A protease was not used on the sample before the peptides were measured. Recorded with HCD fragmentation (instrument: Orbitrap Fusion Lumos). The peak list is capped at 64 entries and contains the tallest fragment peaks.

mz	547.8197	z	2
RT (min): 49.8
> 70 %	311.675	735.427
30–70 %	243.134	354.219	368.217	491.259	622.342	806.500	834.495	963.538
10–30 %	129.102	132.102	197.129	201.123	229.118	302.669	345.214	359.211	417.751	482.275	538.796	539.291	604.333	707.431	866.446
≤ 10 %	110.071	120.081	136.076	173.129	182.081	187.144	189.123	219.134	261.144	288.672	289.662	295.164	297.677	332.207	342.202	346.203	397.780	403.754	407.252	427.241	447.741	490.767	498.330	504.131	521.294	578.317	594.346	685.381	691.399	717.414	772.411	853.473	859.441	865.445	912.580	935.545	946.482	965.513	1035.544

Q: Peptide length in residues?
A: Peptide length = 9 residues.

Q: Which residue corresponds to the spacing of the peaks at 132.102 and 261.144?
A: The match is glutamate (E): gap 129.042, residue mass 129.043.

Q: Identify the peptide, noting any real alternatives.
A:
1. RLHNTIVEI (prob. 0.99)

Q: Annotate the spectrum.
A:
* 311.68 = b5++
* 735.43 = b6+
* 834.50 = b7+
* 243.13 = y2-H2O+
* 368.22 = b6++
* 622.34 = b5+
* 806.50 = a7+
* 963.54 = b8+
* 302.67 = b5-H2O++
* 417.75 = b7++
* 229.12 = int(VE)
* 359.21 = b6-H2O++
* 482.28 = b8++
* 707.43 = a6+
* 132.10 = y1+
* 201.12 = int(VE-CO)
* 604.33 = b5-H2O+
* 407.25 = b3+
* 261.14 = y2+
* 935.55 = a8+
* 521.29 = b4+
* 717.41 = b6-H2O+
* 594.35 = a5+
* 342.20 = y3-H2O+
* 110.07 = immonium H

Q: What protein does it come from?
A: Structural maintenance of chromosomes protein 4 (SMC4, Q9NTJ3), residues 886 to 894.

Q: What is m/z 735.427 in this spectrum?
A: The ion b6+ accounts for m/z 735.427: the first 6 residues (RLHNTI), charge 1+.

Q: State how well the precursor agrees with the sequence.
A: The calculated m/z is 547.8195, so the error is +0.4 ppm.

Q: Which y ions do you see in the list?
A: y1 and y2.